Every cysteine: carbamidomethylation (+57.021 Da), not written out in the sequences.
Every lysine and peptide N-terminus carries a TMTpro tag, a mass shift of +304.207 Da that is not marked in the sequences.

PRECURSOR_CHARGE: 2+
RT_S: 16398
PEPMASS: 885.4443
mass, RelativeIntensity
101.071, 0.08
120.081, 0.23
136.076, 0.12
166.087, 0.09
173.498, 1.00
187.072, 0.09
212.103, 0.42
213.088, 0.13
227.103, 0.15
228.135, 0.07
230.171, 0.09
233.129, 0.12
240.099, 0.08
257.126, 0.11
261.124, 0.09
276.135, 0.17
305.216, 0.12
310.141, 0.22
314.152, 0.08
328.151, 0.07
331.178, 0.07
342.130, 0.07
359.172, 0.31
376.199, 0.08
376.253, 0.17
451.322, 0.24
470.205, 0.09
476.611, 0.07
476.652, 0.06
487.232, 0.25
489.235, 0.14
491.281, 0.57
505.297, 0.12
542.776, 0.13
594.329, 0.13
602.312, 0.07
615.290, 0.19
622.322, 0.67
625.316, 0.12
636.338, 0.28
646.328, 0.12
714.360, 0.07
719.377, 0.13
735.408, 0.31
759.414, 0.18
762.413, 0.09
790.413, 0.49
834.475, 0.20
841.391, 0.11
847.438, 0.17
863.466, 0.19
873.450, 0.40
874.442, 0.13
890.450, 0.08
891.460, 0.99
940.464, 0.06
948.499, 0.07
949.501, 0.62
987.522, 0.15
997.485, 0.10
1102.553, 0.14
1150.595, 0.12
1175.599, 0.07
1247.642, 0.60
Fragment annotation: 101.071 -> imm(Q), 120.081 -> imm(F), 166.087 -> y1, 305.216 -> whole tag, 359.172 -> internal PNF, 376.253 -> b1, 487.232 -> internal PNFQ, 491.281 -> b2, 594.329 -> a3, 615.290 -> internal PNFQQ, 622.322 -> b3, 714.360 -> internal PNFQQV, 719.377 -> b4, 762.413 -> a5, 790.413 -> b5, 863.466 -> a6, 873.450 -> b6-H2O, 891.460 -> b6, 1102.553 -> b8
Top hit: ADMPATPNFQQVF [firm]
Formula: C74[13C]7H121N17[15N]2O23S; Precursor mass error: -2.2 ppm; Share of listed intensity explained: 41%; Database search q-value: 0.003; Species: Mus musculus; Specificity: one end was not made by the enzyme; Order not shown by the fragments: P7-N8, F9-V12

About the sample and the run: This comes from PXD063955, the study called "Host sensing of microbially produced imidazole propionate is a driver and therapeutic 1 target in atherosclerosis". In terms of species, the sample is from Mus musculus. Proteolytic enzyme: trypsin. The instrument in this experiment was Orbitrap Fusion; ions were fragmented by HCD.